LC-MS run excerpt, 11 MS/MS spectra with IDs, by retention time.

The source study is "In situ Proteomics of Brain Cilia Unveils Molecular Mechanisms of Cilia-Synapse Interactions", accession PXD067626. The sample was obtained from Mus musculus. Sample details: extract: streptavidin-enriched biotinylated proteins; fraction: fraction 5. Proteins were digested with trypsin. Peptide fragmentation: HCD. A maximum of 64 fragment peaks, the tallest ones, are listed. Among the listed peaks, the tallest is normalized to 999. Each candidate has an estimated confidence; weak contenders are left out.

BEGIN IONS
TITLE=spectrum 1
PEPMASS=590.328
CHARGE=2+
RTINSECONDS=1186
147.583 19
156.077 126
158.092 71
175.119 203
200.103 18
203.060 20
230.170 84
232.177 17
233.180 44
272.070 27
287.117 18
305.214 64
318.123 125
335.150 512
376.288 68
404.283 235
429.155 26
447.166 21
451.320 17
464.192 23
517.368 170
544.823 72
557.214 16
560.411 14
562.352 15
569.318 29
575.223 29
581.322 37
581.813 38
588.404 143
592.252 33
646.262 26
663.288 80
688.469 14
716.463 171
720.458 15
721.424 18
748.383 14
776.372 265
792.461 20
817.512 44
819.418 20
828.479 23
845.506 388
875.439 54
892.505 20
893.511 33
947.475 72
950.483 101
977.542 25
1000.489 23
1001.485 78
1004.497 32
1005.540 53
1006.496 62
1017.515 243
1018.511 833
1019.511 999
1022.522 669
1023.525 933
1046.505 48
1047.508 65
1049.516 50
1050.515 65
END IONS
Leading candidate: [TMTpro]-VLAQEC[Carbamidomethyl]R, near certain
Modifications: a TMTpro tag on the N-terminus and carbamidomethylation on C6
Formula: C43[13C]7H87N13[15N]2O15S
Taxon: Mus musculus
Observed mass: 1178.641 Da
Order not fixed by the main ion series: none
Ion assignments: 158.092: y1-NH3, 175.119: y1, 305.214: whole tag, 318.123: y2-NH3, 335.150: y2, 376.288: a1, 404.283: b1, 447.166: y3-NH3, 464.192: y3, 517.368: b2, 560.411: a3, 575.223: y4-NH3, 581.322: precursor-H2O++, 581.813: precursor-NH3++, 588.404: b3, 592.252: y4, 646.262: y5-NH3, 663.288: y5, 688.469: a4, 716.463: b4, 776.372: y6, 817.512: a5, 828.479: b5-NH3, 845.506: b5, 977.542: a6, 1005.540: b6

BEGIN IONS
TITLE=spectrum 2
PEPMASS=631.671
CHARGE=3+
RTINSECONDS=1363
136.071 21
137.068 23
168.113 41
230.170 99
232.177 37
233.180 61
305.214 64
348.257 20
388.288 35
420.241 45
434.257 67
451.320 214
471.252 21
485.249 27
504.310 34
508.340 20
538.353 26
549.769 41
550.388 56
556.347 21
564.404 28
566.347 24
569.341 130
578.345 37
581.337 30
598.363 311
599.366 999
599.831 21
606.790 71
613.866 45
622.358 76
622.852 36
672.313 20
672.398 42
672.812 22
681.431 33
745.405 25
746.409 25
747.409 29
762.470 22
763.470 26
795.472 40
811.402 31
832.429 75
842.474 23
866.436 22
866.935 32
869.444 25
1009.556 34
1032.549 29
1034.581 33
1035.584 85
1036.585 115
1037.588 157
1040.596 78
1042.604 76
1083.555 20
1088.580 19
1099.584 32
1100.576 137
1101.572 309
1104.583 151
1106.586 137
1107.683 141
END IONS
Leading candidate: [TMTpro]-QAPAC[Carbamidomethyl]HENMVK[TMTpro], very likely
Modifications: a TMTpro tag on the N-terminus, carbamidomethylation on C5 and a TMTpro tag on K11
Formula: C68[13C]14H135N19[15N]4O23S2
Taxon: Mus musculus
Observed mass: 1891.991 Da
Order not fixed by the main ion series: Q1-A2, P3-A4
Ion assignments: 305.214: whole tag, 451.320: y1, 485.249: b6++, 504.310: b2, 549.769: b7++, 550.388: y2, 606.790: b8++, 672.313: b9++, 672.398: b4, 672.812: b9++ iso1, 681.431: y3, 795.472: y4, 832.429: b5

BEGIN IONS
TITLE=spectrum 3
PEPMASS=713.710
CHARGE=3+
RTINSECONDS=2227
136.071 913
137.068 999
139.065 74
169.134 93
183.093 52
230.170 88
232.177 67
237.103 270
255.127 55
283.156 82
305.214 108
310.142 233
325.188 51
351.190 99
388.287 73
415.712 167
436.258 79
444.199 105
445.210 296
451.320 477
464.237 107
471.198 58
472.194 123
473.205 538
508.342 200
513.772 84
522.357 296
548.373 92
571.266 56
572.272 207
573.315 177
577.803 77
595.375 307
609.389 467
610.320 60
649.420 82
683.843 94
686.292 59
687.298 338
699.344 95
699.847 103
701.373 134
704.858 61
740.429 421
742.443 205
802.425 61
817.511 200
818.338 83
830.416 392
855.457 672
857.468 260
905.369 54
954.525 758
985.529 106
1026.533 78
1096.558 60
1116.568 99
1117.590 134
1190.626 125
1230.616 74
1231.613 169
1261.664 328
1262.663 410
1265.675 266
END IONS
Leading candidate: [TMTpro]-MHQEPVQQDFSGK[TMTpro], near certain
Modifications: a TMTpro tag on the N-terminus and a TMTpro tag on K13
Formula: C81[13C]14H149N21[15N]4O28S
Taxon: Mus musculus
Observed mass: 2138.108 Da
Order not fixed by the main ion series: none
Ion assignments: 305.214: whole tag, 325.188: int(PVQ), 351.190: b3++, 415.712: b4++, 436.258: b1, 451.320: y1, 464.237: b5++, 508.342: y2, 513.772: b6++, 573.315: b2, 577.803: b7++, 595.375: y3, 699.344: b9++, 699.847: b9++ iso1, 701.373: b3, 742.443: y4, 802.425: a4, 830.416: b4, 857.468: y5, 985.529: y6, 1026.533: b6, 1096.558: y7-NH3

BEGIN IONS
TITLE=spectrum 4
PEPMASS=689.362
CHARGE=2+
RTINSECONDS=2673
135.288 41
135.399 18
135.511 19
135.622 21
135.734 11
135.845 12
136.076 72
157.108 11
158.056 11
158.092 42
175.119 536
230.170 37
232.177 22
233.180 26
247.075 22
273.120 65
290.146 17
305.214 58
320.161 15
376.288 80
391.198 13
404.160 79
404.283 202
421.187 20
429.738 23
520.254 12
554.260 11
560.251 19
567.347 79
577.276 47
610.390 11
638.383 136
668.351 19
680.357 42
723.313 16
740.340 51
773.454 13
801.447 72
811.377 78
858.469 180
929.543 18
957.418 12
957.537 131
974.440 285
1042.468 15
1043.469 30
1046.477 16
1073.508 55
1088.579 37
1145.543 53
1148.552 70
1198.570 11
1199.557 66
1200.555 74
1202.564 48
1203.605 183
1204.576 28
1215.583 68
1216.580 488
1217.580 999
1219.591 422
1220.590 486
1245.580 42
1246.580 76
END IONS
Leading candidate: [TMTpro]-VYAYGVMDR, near certain
Modifications: a TMTpro tag on the N-terminus
Formula: C56[13C]7H97N13[15N]2O17S
Taxon: Mus musculus
Observed mass: 1376.709 Da
Order not fixed by the main ion series: none
Ion assignments: 136.076: immonium Y, 157.108: y1-H2O, 158.092: y1-NH3, 175.119: y1, 247.075: int(MD), 273.120: y2-NH3, 290.146: y2, 305.214: whole tag, 320.161: int(YGV), 376.288: a1, 391.198: int(AYGV), 404.160: y3-NH3, 404.283: b1, 421.187: y3, 520.254: y4, 560.251: y5-NH3, 567.347: b2, 577.276: y5, 610.390: a3, 638.383: b3, 680.357: precursor-H2O++, 723.313: y6-NH3, 740.340: y6, 773.454: a4, 801.447: b4, 811.377: y7, 858.469: b5, 929.543: a6, 957.418: y8-NH3, 957.537: b6, 974.440: y8, 1088.579: b7, 1203.605: b8

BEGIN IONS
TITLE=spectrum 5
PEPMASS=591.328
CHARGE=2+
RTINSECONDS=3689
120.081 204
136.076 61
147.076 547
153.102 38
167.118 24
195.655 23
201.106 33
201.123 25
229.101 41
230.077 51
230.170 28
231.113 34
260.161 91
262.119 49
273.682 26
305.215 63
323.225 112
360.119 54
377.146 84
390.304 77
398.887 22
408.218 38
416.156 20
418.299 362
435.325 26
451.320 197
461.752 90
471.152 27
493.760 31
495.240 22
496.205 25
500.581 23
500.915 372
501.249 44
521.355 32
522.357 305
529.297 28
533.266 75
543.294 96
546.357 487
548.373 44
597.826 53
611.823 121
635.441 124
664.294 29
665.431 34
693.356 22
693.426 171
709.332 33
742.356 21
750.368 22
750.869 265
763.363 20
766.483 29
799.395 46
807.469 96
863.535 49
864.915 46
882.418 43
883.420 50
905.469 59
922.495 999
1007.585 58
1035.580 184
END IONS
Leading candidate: [TMTpro]-IQFNDLQ, near certain
Modifications: a TMTpro tag on the N-terminus
Formula: C47[13C]7H85N11[15N]2O16
Taxon: Mus musculus
Observed mass: 1180.641 Da
Order not fixed by the main ion series: none
Ion assignments: 120.081: immonium F, 147.076: y1, 230.077: int(ND), 260.161: y2, 262.119: int(FN), 305.215: whole tag, 377.146: int(FND), 390.304: a1, 418.299: b1, 546.357: b2, 665.431: a3, 693.426: b3, 807.469: b4, 905.469: b5-NH3, 922.495: b5, 1007.585: a6, 1035.580: b6

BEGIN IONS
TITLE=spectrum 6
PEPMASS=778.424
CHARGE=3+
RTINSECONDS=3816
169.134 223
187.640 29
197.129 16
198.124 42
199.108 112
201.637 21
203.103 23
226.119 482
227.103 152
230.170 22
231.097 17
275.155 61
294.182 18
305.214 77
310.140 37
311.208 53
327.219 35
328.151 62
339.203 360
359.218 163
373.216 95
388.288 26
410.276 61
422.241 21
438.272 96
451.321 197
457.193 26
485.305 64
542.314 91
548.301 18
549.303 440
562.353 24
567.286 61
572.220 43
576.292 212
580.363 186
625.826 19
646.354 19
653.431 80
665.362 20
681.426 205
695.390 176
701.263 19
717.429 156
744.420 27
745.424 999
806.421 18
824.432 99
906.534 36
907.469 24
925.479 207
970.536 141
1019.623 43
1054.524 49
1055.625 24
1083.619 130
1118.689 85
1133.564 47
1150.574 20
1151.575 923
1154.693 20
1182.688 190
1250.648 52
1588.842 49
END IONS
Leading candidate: [TMTpro]-PM[Oxidation]PVPQLVPETEDEK[TMTpro], very likely
Modifications: a TMTpro tag on the N-terminus, oxidation on M2 and a TMTpro tag on K15
Formula: C91[13C]14H171N19[15N]4O33S
Taxon: Mus musculus
Observed mass: 2332.250 Da
Order not fixed by the main ion series: P1-M2, P5-Q6
Ion assignments: 169.134: int(PV-CO), 197.129: int(PV), 198.124: int(PQ-CO), 199.108: int(PE-CO), 203.103: int(ET-CO), 226.119: int(PQ), 227.103: int(PE), 231.097: int(ET), 294.182: int(PVP), 305.214: whole tag, 310.140: int(PET-H2O), 328.151: int(PET), 339.203: int(PQL), 422.241: int(PVPQ), 438.272: int(VPQL), 451.321: y1, 457.193: int(PETE), 485.305: b2-CH4SO, 549.303: b2, 562.353: y2-H2O, 567.286: y7-H2O++, 572.220: int(PETED), 576.292: y7++, 580.363: y2, 625.826: y8++, 646.354: b3, 681.426: b4-CH4SO, 695.390: y3, 701.263: int(PETEDE), 717.429: a4, 745.424: b4, 806.421: y4-H2O, 824.432: y4, 906.534: b6-CH4SO, 907.469: y5-H2O, 925.479: y5, 970.536: b6, 1019.623: b7-CH4SO, 1054.524: y6, 1055.625: a7, 1083.619: b7, 1118.689: b8-CH4SO, 1133.564: y7-H2O, 1151.575: y7, 1154.693: a8, 1182.688: b8, 1250.648: y8, 1588.842: y11

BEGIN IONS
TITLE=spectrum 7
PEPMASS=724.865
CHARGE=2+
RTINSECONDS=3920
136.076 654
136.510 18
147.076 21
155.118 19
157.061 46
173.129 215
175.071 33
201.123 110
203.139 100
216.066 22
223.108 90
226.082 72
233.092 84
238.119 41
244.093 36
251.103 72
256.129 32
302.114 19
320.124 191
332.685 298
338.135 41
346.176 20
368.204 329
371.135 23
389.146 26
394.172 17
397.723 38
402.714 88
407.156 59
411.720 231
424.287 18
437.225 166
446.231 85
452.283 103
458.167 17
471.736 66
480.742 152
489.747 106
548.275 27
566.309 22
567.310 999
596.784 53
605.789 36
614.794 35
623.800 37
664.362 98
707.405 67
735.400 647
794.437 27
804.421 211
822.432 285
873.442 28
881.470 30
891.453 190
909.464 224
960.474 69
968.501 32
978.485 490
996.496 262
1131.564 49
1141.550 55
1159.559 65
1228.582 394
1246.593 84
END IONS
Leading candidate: [TMTpro]-FDPASSSYSLA, near certain
Modifications: a TMTpro tag on the N-terminus
Formula: C59[13C]7H98N12[15N]2O22
Taxon: Mus musculus
Observed mass: 1447.715 Da
Order not fixed by the main ion series: L10-A11
Ion assignments: 136.076: immonium Y, 147.076: int(SS-CO), 157.061: int(SS-H2O), 173.129: int(SL-CO), 175.071: int(SS), 201.123: int(SL), 203.139: y2, 223.108: int(SY-CO), 233.092: int(SY-H2O), 238.119: int(PAS-H2O), 251.103: int(SY), 256.129: int(PAS), 320.124: int(SSY-H2O), 338.135: int(SSY), 424.287: a1, 452.283: b1, 567.310: b2, 664.362: b3, 707.405: a4, 735.400: b4, 794.437: a5, 804.421: b5-H2O, 822.432: b5, 881.470: a6, 891.453: b6-H2O, 909.464: b6, 968.501: a7, 978.485: b7-H2O, 996.496: b7, 1131.564: a8, 1141.550: b8-H2O, 1159.559: b8, 1228.582: b9-H2O, 1246.593: b9

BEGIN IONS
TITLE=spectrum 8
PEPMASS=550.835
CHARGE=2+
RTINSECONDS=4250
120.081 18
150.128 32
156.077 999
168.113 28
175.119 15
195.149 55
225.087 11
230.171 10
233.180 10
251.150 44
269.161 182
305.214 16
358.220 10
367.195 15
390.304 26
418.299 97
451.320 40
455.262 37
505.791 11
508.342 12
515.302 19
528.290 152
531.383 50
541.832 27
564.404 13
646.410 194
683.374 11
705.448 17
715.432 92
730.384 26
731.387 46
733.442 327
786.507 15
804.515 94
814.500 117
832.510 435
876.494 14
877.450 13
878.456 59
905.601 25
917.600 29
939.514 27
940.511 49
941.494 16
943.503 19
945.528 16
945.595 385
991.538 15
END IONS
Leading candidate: [TMTpro]-ILDSVLH, near certain
Modifications: a TMTpro tag on the N-terminus
Formula: C44[13C]7H86N10[15N]2O14
Taxon: Mus musculus
Observed mass: 1099.655 Da
Order not fixed by the main ion series: none
Ion assignments: 156.077: y1, 251.150: y2-H2O, 269.161: y2, 305.214: whole tag, 390.304: a1, 418.299: b1, 455.262: y4, 531.383: b2, 541.832: precursor-H2O++, 646.410: b3, 683.374: y6, 705.448: a4, 715.432: b4-H2O, 733.442: b4, 804.515: a5, 814.500: b5-H2O, 832.510: b5, 917.600: a6, 945.595: b6

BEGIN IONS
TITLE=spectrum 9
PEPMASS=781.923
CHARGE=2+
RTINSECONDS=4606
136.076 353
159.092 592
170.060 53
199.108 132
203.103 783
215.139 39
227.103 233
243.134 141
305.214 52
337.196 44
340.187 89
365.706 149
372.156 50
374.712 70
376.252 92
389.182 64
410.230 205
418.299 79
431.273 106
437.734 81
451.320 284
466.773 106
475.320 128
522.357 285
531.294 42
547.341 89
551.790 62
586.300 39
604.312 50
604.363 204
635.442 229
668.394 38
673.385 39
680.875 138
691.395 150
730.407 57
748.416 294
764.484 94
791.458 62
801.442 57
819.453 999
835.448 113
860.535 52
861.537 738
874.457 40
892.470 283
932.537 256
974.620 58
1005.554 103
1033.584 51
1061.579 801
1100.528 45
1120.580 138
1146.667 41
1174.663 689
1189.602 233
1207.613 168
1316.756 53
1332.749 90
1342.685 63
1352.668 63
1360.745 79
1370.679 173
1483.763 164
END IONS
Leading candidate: [TMTpro]-AVESGALELWPS, near certain
Modifications: a TMTpro tag on the N-terminus
Formula: C65[13C]7H112N14[15N]2O22
Taxon: Mus musculus
Observed mass: 1561.831 Da
Order not fixed by the main ion series: P11-S12
Ion assignments: 159.092: immonium W, 203.103: y2, 215.139: int(LE-CO), 243.134: int(LE), 305.214: whole tag, 376.252: b1, 389.182: y3, 475.320: b2, 604.363: b3, 673.385: b4-H2O, 691.395: b4, 730.407: b5-H2O, 748.416: b5, 791.458: a6, 801.442: b6-H2O, 819.453: b6, 932.537: b7, 1033.584: a8, 1061.579: b8, 1146.667: a9, 1174.663: b9, 1332.749: a10, 1360.745: b10

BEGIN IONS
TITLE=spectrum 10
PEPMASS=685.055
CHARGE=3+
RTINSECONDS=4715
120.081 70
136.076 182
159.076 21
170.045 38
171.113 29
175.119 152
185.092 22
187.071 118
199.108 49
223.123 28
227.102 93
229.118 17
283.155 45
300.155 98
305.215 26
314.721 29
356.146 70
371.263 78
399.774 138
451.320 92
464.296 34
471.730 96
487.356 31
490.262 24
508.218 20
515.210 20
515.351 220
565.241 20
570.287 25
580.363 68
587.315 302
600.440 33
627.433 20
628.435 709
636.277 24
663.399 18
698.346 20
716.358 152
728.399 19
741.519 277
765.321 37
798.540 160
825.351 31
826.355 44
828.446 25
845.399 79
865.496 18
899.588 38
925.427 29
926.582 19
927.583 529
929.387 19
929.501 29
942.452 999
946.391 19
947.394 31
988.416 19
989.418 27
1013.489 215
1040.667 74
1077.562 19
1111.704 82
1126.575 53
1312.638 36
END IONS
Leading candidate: [TMTpro]-PLLIGELAPEEPSLDR, near certain
Modifications: a TMTpro tag on the N-terminus
Formula: C86[13C]7H154N20[15N]2O29
Taxon: Mus musculus
Observed mass: 2052.143 Da
Order not fixed by the main ion series: P1-L2, S13-D15
Ion assignments: 159.076: int(GE-CO), 171.113: int(IG), 175.119: y1, 185.092: int(PS), 187.071: int(GE), 199.108: int(PE-CO), 227.102: int(PE), 229.118: int(LD), 300.155: int(IGE), 305.215: whole tag, 356.146: int(PEE), 471.730: y8++, 487.356: a2, 490.262: y4, 515.351: b2, 570.287: y5-NH3, 587.315: y5, 600.440: a3, 628.435: b3, 698.346: y6-H2O, 716.358: y6, 741.519: b4, 798.540: b5, 845.399: y7, 899.588: a6, 925.427: y8-NH3, 927.583: b6, 942.452: y8, 1013.489: y9, 1040.667: b7, 1111.704: b8, 1126.575: y10, 1312.638: y12

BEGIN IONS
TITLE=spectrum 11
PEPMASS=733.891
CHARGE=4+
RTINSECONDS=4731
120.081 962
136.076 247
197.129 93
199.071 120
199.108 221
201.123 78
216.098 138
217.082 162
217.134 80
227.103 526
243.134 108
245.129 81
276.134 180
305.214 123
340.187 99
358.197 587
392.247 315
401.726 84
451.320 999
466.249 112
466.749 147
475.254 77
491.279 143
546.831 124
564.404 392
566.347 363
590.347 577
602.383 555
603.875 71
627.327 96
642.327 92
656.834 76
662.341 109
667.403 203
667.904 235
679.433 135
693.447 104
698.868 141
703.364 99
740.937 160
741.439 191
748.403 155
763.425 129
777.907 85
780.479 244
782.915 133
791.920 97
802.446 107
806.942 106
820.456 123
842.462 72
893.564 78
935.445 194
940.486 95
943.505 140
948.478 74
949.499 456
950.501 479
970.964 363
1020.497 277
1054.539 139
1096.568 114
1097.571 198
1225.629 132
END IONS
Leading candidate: [TMTpro]-GEVPC[Carbamidomethyl]TVTTASPLDDAVLSELK[TMTpro], carrying a sodium ion in place of a proton (+21.982 Da) at an undetermined site, very likely
Taxon: Mus musculus
Observed mass: 2931.535 Da
Ion assignments: 305.214: whole tag, 451.320: y1, 491.279: b2, 564.404: y2, 590.347: b3, 693.447: y3, 763.425: y11++, 780.479: y4, 806.942: y12++, 842.462: y13++, 893.564: y5, 943.505: y15++, 948.478: b6